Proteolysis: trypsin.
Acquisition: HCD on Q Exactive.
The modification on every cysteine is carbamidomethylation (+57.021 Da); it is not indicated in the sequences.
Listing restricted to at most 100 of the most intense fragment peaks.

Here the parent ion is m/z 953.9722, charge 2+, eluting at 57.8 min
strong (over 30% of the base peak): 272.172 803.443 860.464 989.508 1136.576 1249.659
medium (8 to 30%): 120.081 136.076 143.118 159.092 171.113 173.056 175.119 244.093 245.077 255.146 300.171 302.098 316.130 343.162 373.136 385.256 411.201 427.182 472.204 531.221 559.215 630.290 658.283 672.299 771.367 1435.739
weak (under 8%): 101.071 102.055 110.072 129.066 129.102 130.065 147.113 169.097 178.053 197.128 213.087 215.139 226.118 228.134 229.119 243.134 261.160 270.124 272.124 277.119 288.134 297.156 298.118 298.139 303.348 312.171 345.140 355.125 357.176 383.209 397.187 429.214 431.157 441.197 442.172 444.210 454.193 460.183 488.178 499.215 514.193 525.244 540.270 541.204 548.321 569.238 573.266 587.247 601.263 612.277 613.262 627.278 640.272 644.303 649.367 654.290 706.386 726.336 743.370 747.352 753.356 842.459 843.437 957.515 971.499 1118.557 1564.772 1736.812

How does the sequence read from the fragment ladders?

The precursor is at m/z 953.9722, its charge is 2+, and its neutral mass is 1905.930 Da.

y fragments, read from the C-terminus, starting with one water and one proton (19.018):
y1 175.119: +156.101 = R
y2 272.172: +97.053 = P
y3 385.256: +113.084 = L/I
y4 548.321: +163.065 = Y
y5 649.367: +101.046 = T
y6 706.386: +57.019 = G
y7 803.443: +97.057 = P
y8 860.464: +57.021 = G
y9 989.508: +129.044 = E
y10 1136.576: +147.068 = F
y11 1249.659: +113.083 = L/I
y12 1435.739: +186.080 = W
y13 1564.772: +129.033 = E
Interval from the last y ion to the full peptide (MH+): 342.17 = a mass that would fit R + W

b series, N-terminal end first, starting from the mass of a proton (1.007):
b2 171.113: +170.106 = a mass that would fit A + V, or G + L/I
b3 228.134: +57.021 = G
b4 343.162: +115.028 = D
b5 472.204: +129.042 = E
b6 658.283: +186.079 = W
b7 771.367: +113.084 = L/I

Combined: (170.106 Da)GDEWLFEGPGTYLPR. These steps give only the mass of each gap. Leu and Ile weigh the same, so both are written L.

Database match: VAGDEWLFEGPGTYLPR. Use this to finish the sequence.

Gap 170.106 -> VA (170.106)
Whole peptide: calculated 1905.926 Da, measured 1905.930.

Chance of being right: 99%
Fragment annotation: 101.071 is internal-AG-CO, 102.055 is E immonium, 120.081 is F immonium, 129.066 is internal-AG, 136.076 is Y immonium, 143.118 is a(2), 159.092 is W immonium, 171.113 is b(2), 173.056 is internal-GD, 175.119 is y(1), 228.134 is b(3), 244.093 is internal-AGD, 245.077 is internal-DE, 255.146 is y(2)-NH3, 261.160 is internal-LF, 272.172 is y(2), 277.119 is internal-FE, 288.134 is internal-EW-CO, 298.118 is internal-EW-H2O, 300.171 is internal-WL, 302.098 is internal-GDE, 316.130 is internal-EW, 343.162 is b(4), 373.136 is internal-AGDE, 385.256 is y(3), 411.201 is internal-EWL-H2O, 429.214 is internal-EWL, 431.157 is internal-DEW, 444.210 is a(5), 454.193 is b(5)-H2O, 472.204 is b(5), 488.178 is internal-GDEW, 548.321 is y(4), 630.290 is a(6), 640.272 is b(6)-H2O, 649.367 is y(5), 658.283 is b(6), 706.386 is y(6), 743.370 is a(7), 753.356 is b(7)-H2O, 771.367 is b(7), 803.443 is y(7), 842.459 is y(8)-H2O, 843.437 is y(8)-NH3, 860.464 is y(8), 971.499 is y(9)-H2O, 989.508 is y(9), 1118.557 is y(10)-H2O, 1136.576 is y(10), 1249.659 is y(11), 1435.739 is y(12), 1564.772 is y(13)